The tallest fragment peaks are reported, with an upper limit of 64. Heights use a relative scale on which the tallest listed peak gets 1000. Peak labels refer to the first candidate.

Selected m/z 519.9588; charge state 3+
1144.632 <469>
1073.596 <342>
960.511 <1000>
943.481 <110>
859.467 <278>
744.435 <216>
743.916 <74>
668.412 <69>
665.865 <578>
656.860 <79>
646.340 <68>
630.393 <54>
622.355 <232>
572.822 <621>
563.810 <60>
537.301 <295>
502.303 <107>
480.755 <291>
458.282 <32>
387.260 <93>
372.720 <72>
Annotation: 502.303 y4 | 630.393 y5 +K | 744.435 y6 +N | 372.720 y6^2 | 859.467 y7 +D | 960.511 y8 +T | 480.755 y8^2 | 1073.596 y9 +I | 537.301 y9^2 | 1144.632 y10 +A | 572.822 y10^2 | 622.355 y11^2 +V | 665.865 y12^2 +S | 743.916 y14^2 +GV | 943.481 y8-NH3 | 563.810 y10-H2O^2 | 656.860 y12-H2O^2
Plausible peptides:
1. AGVSVAITDNKDVLR, high
Formula: C66H116N20O23; Precursor error: +1.5 ppm; Matched intensity: 95%; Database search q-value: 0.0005

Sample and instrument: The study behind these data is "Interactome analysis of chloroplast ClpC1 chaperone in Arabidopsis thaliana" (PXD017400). Species of origin: Arabidopsis thaliana. In vivo substrate trapping of the chloroplast chaperone CLPC1 in Arabidopsis thaliana. Rosette leaf extracts from plants expressing STREPII-tagged CLPC1 wild type or a Walker B trap mutant were affinity purified and analysed by gel-slice LC-MS/MS to find enriched interactors. Strep-Tactin XT affinity purification, SDS-PAGE, 6 gel slices per lane, in-gel trypsin digestion, nanoLC C18 100 min gradient, Q Exactive data-dependent MS/MS. Recorded for this sample: material: rosette leaf, StrepTactin affinity eluate. enzyme=trypsin. Acquired on Q Exactive.